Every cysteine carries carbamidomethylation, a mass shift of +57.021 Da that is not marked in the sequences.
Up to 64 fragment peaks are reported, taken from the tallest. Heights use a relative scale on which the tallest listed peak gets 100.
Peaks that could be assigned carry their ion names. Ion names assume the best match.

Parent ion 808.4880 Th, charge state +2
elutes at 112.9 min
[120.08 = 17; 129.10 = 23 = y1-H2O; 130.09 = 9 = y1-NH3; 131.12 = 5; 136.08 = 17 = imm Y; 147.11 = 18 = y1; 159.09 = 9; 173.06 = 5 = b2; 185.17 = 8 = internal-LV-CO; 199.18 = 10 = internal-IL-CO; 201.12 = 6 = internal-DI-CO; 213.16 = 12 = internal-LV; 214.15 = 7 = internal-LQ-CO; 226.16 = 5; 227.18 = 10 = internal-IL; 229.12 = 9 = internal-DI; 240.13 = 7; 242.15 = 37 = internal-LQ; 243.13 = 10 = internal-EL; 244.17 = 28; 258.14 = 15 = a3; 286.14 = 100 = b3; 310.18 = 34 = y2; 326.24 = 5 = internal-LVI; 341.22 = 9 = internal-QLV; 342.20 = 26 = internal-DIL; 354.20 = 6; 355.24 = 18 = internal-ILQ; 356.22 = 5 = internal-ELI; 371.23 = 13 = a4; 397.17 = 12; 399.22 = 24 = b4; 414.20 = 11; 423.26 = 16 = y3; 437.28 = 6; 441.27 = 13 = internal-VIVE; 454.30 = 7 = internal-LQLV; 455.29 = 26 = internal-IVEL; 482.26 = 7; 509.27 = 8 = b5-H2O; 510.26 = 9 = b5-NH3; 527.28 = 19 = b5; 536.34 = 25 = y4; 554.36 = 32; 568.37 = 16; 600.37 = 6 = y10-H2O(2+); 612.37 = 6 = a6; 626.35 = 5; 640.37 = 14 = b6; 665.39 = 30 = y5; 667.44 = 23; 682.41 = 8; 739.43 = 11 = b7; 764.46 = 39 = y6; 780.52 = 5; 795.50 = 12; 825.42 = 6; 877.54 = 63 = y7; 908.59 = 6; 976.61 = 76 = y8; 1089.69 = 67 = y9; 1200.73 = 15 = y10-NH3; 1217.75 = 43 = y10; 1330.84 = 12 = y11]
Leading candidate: GDILQLVIVELIYK
How sure: confident, 99%
Elemental formula: C77H130N16O21
Precursor error: +1.1 ppm
Share of listed intensity explained: 80%
Source protein: Coatomer subunit beta (COPB1, P53618)
Residues: 220-233
Organism: Homo sapiens
Precursor neutral mass: 1614.961 Da
Residues whose order the peaks leave open: G1-D2

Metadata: Sample: Homo sapiens. Experimental condition: material: lung tissue; clinical group: lung adenocarcinoma tumor; method: nanoLC-MS/MS, Q Exactive Plus, data-dependent, label-free. Ions fragmented via HCD.